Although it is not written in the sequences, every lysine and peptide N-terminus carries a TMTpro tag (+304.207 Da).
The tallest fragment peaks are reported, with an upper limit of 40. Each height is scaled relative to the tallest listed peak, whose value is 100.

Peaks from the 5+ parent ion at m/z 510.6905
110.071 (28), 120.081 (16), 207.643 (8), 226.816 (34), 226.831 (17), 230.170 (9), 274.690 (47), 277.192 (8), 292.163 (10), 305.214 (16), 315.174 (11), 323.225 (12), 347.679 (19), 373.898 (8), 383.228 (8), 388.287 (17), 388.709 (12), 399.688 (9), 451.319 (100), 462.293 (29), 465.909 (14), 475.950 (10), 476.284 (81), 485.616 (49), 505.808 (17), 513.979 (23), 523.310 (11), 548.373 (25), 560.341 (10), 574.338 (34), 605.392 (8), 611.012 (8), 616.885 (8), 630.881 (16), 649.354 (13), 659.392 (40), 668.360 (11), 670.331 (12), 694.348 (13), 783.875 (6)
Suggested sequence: KADSHLGHLFDDGPK
Estimated probability: 99%
Mods: only the fixed ones; Precursor error: -2.3 ppm; Bond coverage: 10 of 14; Protein match: peptide-methionine (R)-S-oxide reductase (Bd1365, Q6MN95); Residues: 118-132; Precursor neutral mass: 2548.416 Da
Fragment assignments:
ion	m/z
y1 +K	451.319
y2 +P	548.373
y2²⁺	274.690
y3 +G	605.392
b3²⁺ +KAD	462.293
b4²⁺ +S	505.808
b5²⁺ +H	574.338
b5³⁺	383.228
b6²⁺ +L	630.881
b7²⁺ +G	659.392
b8³⁺ +H	485.616
b9³⁺ +L	523.310
imm(H)	110.071
imm(F)	120.081
tag ion	305.214

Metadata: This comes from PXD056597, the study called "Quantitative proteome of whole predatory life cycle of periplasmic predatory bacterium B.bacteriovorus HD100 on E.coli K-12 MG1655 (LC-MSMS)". Species sampled: Bdellovibrio bacteriovorus HD100. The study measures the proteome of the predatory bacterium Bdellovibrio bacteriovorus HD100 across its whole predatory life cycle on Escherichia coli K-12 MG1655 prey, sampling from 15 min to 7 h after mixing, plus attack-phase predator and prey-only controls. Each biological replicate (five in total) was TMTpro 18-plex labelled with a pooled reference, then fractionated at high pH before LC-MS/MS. Protein digestion was performed with trypsin. Run on Orbitrap Fusion Lumos.